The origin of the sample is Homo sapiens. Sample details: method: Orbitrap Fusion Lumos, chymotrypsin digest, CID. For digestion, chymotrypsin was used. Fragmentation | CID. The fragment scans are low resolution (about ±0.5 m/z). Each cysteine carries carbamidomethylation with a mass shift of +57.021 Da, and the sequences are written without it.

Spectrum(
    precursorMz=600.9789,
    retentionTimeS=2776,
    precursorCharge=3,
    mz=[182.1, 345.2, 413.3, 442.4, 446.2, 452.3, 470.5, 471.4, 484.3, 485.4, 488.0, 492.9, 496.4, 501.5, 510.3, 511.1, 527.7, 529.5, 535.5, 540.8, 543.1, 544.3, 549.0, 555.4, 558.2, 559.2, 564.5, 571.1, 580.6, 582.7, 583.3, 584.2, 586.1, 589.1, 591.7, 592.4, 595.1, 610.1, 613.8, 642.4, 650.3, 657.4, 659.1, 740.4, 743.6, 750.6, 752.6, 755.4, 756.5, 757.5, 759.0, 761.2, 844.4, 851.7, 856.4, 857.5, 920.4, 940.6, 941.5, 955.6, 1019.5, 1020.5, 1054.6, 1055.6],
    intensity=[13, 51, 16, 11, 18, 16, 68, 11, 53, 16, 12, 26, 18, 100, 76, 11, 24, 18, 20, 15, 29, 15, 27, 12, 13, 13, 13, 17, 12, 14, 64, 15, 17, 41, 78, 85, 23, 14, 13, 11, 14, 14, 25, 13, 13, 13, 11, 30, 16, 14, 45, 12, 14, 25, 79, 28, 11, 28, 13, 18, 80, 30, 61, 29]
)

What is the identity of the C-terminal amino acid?
Arginine, written R.

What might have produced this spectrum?
VGQGGARMAETCVPVLR, firm, 99%

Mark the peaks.
- 484.3: y4
- 583.3: y5 +V
- 743.6: y6 +C
- 844.4: y7 +T
- 759.0: y14++
- 851.7: y16++ +GQ
- 610.1: b12++
- 470.5: b6 or b10-H2O++
- 595.1: prec-H2O+++
- 485.4: y4 iso1
- 584.2: y5 iso1

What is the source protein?
Uromodulin (UMOD, P07911), residues 206 to 222.

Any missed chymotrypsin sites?
n = 1; after L16.